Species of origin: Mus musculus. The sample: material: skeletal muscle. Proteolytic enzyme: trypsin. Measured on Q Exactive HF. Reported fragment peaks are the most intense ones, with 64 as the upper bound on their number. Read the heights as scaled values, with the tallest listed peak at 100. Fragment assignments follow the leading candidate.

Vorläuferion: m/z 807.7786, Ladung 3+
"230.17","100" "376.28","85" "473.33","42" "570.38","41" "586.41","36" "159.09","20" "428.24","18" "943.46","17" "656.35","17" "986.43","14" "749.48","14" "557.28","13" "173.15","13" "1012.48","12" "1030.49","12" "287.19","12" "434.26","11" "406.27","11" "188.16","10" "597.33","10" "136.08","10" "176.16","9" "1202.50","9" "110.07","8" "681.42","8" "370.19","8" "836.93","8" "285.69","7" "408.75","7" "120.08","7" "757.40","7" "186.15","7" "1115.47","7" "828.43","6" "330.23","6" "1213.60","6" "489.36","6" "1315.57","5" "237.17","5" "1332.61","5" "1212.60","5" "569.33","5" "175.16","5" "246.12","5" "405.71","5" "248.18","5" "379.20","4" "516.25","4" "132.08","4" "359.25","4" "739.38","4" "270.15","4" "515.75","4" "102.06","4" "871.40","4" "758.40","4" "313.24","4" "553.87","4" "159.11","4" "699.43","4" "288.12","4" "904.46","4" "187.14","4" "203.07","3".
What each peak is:
376.28	y1
489.36	y2
586.41	y3
749.48	y4
553.87	y5++
287.19	b1
434.26	b2
597.33	b3
871.40	b5
986.43	b6
1115.47	b7
1202.50	b8
1315.57	b9
836.93	b10++
359.25	y1-NH3
406.27	a2
569.33	a3
102.06	imm. E
120.08	imm. F
136.08	imm. Y
230.17	intact tag
ID: [TMT6plex]-GFYC[Carbamidomethyl]NDESIK[TMT6plex]YPLK[TMT6plex] (prob. 99%)
Mods: a TMT 6/10/11-plex tag on the N-terminus, carbamidomethylation on C4, a TMT 6/10/11-plex tag on K10 and a TMT 6/10/11-plex tag on K14
Formula: C103[13C]12H176N21[15N]3O30S
Matched intensity: 49%
Cleavages seen: 12 of 13
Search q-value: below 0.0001
From protein: Phospholipid phosphatase 3 (Plpp3, Q99JY8)
Species: Mus musculus
Residues the ladder does not order: C4-N5